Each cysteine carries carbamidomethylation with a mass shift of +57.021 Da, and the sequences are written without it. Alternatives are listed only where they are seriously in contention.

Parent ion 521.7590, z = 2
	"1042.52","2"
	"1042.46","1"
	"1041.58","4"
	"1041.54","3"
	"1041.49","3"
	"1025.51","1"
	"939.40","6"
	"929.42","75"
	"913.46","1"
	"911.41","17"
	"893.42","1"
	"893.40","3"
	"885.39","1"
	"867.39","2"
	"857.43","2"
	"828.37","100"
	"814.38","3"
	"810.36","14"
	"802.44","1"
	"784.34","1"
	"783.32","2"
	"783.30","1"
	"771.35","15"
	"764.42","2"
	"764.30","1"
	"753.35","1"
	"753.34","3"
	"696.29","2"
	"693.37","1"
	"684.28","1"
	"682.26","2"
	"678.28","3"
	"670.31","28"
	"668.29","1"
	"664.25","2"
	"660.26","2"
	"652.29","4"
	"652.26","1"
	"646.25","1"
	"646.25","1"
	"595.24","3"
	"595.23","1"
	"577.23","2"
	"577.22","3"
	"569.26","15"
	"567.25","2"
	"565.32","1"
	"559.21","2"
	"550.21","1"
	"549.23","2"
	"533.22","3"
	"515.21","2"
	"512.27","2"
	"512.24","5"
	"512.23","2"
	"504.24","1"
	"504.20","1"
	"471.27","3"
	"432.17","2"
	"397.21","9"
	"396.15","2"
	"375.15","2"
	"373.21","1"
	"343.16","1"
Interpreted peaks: 373.21 b4, 375.15 internal TTGD, 397.21 y3, 512.24 y4, 569.26 y5, 652.29 y6-H2O, 670.31 y6, 753.34 y7-H2O, 771.35 y7, 810.36 y8-H2O, 828.37 y8, 911.41 y9-H2O, 929.42 y9
Assignment: ITGTTGDYSK
Estimated probability: 99%
Modified residues: none; Monoisotopic mass: 1041.4979 Da; Precursor mass error: +5.4 ppm; Backbone bonds with an ion: 7 of 9; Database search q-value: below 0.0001; Source protein: Malate dehydrogenase (D1631_07460, A0A3M7LBH1); Location: 58-67; Species: Chryseobacterium nematophagum; Residues whose order the peaks leave open: Y8-K10

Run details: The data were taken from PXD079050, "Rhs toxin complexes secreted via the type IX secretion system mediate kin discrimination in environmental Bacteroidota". The material is from Chryseobacterium nematophagum. Sample details: material: culture supernatant (secreted proteins); genotype: wild type; time: overnight culture; extract: TCA precipitation. Enzyme: trypsin. Data were collected on timsTOF HT.